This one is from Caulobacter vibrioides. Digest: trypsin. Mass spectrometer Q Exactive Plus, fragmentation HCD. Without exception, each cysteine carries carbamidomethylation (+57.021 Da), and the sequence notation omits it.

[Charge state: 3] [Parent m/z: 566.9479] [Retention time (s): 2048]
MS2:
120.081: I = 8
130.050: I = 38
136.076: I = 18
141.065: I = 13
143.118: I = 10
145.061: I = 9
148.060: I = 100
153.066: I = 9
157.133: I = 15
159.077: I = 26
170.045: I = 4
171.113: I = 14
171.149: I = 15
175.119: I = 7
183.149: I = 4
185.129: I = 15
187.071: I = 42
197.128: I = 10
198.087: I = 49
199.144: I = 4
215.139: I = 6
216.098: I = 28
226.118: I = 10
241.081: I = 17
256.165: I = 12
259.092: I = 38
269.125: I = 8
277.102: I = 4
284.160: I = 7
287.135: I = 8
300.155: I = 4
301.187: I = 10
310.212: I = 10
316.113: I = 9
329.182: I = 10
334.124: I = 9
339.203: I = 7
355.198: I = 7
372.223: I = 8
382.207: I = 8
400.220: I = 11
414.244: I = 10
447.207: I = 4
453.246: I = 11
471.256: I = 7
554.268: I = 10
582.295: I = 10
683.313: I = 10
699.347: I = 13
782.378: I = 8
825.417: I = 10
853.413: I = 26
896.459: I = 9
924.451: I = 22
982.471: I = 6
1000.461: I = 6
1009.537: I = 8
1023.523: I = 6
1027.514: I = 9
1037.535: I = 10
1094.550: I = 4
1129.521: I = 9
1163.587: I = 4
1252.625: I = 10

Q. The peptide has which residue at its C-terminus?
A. E = glutamate.

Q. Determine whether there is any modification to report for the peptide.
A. None.

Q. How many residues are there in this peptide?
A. Number of residues: 17.

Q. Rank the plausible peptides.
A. GSALAAVEGRDPQIGEE [99%]

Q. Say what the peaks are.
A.
148.060: y1
277.102: y2
334.124: y3
447.207: y4
1000.461: y9
1129.521: y10
145.061: b2
216.098: b3
329.182: b4
400.220: b5
471.256: b6
1027.514: b11
1252.625: b13
130.050: y1-18
259.092: y2-18
316.113: y3-18
198.087: b3-18
382.207: b5-18
453.246: b6-18
301.187: a4
372.223: a5
141.065: int SA-18
143.118: int AV-28
157.133: int AL-28
159.077: int SA
171.113: int AV
185.129: int AL
187.071: int EG
226.118: int PQ
256.165: int ALA
300.155: int AVE
339.203: int PQI